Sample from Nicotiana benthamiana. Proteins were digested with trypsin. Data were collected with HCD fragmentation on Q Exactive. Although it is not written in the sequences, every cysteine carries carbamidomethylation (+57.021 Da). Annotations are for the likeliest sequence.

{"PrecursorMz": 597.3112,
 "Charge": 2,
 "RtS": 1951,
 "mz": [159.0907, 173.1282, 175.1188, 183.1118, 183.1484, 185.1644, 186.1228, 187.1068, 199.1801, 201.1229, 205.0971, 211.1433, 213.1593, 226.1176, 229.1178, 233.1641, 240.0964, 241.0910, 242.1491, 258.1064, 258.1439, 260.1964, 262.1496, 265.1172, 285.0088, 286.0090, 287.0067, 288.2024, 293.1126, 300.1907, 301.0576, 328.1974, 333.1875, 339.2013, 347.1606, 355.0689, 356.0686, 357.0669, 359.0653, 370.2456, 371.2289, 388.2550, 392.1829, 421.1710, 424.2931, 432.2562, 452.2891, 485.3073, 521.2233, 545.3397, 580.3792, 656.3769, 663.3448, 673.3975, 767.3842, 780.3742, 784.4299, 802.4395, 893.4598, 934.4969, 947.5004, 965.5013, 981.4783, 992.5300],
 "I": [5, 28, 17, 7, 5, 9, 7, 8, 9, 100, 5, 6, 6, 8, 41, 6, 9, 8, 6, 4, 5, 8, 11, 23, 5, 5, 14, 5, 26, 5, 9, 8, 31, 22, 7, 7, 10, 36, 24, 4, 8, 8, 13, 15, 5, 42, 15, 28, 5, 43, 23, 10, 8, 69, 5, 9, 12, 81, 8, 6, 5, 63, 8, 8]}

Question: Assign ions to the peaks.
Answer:
201.1229,a(2)
802.4395,y(7)
673.3975,y(6)
965.5013,y(8)
545.3397,y(5)
432.2562,y(4)
229.1178,b(2)
333.1875,y(3)
293.1126,int YE
265.1172,int YE-CO
175.1188,y(1)
421.1710,int YEQ
392.1829,b(3)
784.4299,y(7)-H2O
262.1496,y(2)
656.3769,y(6)-NH3
240.0964,int EQ-H2O
185.1644,int IV-CO
371.2289,int IVAS
328.1974,y(6)-H2O 2+
242.1491,int QI
213.1593,int IV
521.2233,b(4)
947.5004,y(8)-H2O
258.1439,int VAS
258.1064,int EQ

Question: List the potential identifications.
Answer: DLYEQIVASR
Probability: 99%

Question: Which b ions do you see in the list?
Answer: b2, b3 and b4.

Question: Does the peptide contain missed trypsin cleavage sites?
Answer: Missed sites: 0.

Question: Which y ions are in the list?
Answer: y1, y2, y3, y4, y5, y6, y7 and y8.

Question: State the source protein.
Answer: Phosphoribulokinase (LOC104236540, A0A1U7XQM8, Nicotiana sylvestris), residues 388 to 397; the same sequence is also encoded elsewhere (other genes: 1).